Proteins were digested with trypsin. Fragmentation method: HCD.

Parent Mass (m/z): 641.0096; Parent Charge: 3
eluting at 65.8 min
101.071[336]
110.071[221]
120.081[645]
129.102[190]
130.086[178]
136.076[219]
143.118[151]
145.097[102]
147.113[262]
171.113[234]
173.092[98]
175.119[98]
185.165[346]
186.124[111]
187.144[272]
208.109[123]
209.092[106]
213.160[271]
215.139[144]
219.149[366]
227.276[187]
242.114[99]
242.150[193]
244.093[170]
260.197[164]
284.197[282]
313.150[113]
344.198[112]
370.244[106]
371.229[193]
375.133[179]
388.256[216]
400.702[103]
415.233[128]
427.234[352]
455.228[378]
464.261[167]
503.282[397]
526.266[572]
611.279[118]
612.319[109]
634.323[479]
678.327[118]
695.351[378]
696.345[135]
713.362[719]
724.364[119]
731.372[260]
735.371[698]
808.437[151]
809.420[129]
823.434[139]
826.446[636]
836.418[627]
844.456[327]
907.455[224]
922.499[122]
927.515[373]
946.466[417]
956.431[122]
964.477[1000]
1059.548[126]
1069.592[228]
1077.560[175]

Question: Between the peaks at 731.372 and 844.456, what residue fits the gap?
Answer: The observed gap, 113.084, agrees with the residue mass of leucine or isoleucine (L/I), 113.084.

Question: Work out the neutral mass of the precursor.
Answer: 1920.007 Da; that is (m/z − 1.00728) times 3.

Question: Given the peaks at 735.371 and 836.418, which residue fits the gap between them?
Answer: Measured gap 101.047 versus residue mass 101.048: a match to threonine (T).

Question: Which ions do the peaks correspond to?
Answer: y9 = 964.477, b7-H2O = 713.362, y6 = 735.371, immonium F = 120.081, b8-H2O = 826.446, y7 = 836.418, b5-NH3 = 526.266, y5 = 634.323, y9-H2O = 946.466, y4 = 503.282, b4-NH3 = 455.228, a1 = 101.071, b8 = 844.456, internal LLG = 284.197, internal TL-CO = 187.144, y1 = 147.113, b7 = 731.372, internal VA = 171.113, y8 = 907.455, y3 = 388.256, y3-NH3 = 371.229, internal QL = 242.150, y1-H2O = 129.102, internal MDQ = 375.133, y1-NH3 = 130.086, y10 = 1077.560, internal DQ = 244.093, y2 = 260.197, internal VA-CO = 143.118, internal TL = 215.139, internal PFVA = 415.233, y10-H2O = 1059.548, b2-H2O = 208.109, internal PFV = 344.198, b6-H2O = 612.319, b2-NH3 = 209.092, y3-H2O = 370.244, internal AT-CO = 145.097, internal AT = 173.092

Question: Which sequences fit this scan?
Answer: QPFVASTLLGATTMDQLK, probability 99%

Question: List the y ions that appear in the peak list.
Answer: y1, y2, y3, y4, y5, y6, y7, y8, y9 and y10.

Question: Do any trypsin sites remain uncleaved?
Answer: Zero.